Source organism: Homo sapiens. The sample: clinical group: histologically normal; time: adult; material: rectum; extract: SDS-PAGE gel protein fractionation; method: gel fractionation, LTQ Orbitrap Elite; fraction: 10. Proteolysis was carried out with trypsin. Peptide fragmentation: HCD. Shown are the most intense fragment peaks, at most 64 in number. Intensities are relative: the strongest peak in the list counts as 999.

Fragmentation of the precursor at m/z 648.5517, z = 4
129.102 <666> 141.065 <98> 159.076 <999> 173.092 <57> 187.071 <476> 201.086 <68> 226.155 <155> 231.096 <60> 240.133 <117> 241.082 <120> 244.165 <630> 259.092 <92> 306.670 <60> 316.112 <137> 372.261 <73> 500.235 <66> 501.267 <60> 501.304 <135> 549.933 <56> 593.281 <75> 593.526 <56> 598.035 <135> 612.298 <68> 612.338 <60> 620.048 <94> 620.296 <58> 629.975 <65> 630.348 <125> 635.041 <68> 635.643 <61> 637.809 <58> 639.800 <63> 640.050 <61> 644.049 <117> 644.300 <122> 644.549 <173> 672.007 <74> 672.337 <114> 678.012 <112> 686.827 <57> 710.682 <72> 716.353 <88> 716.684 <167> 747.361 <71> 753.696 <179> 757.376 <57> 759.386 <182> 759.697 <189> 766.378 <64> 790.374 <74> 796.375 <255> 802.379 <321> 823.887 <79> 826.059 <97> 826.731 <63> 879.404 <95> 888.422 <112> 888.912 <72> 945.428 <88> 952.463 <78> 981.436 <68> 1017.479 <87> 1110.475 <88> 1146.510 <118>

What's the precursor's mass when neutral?
Neutral mass = 4 × (m/z − 1.00728) = 2590.178 Da.

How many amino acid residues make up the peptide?
Length: 21 residues.

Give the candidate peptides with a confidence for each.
{"DAEEN[+0.9840]KKEDKEKEEEEEEKPK": "very high, 99%"}

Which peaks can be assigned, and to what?
129.10: y1-H2O, 159.08: a2, 173.09: internal AE-CO, 187.07: b2, 201.09: internal AE, 226.16: y2-H2O, 231.10: internal EE-CO, 241.08: internal EE-H2O, 244.17: y2, 259.09: internal EE, 306.67: y5-H2O^2, 316.11: b3, 372.26: y3, 500.24: y8-H2O^2, 501.27: internal EN[+0.9840]KK, 501.30: y4, 612.34: y5-H2O, 630.35: y5, 637.81: y10^2, 644.05: p-H2O^4, 644.30: p-NH3^4, 644.55: p-NH3^4 M+1, 678.01: y16^3, 716.35: y17^3, 716.68: y17^3 M+1, 757.38: y12-H2O^2, 759.39: y6, 766.38: y12^2, 802.38: y19^3, 823.89: y13^2, 826.06: y20^3, 879.40: y14-H2O^2, 888.42: y7, 945.43: b8, 952.46: y15^2, 981.44: b16^2, 1017.48: y8, 1110.48: b18^2, 1146.51: y9

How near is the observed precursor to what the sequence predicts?
The computed m/z is 648.5515; the error is therefore +0.3 ppm.